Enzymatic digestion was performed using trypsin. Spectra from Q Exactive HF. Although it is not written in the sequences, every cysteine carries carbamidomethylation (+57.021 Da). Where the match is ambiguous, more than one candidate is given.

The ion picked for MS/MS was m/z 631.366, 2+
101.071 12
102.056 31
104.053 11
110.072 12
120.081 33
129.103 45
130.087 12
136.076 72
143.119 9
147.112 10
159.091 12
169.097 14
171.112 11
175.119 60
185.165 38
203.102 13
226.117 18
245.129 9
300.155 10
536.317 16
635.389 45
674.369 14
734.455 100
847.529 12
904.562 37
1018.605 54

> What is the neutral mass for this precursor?
Using (m/z − 1.00728) × 2, the mass is 1260.717 Da.

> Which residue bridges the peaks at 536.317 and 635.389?
A difference of 99.072 is observed; it matches valine (V), residue mass 99.068.

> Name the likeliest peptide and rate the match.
{"GSVNGIVVTLFR": "99%"}

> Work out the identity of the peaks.
120.08 imm(F), 143.12 int GI-28, 171.11 int GI, 175.12 y1, 226.12 b3-18, 536.32 y4, 635.39 y5, 734.46 y6, 904.56 y8, 1018.61 y9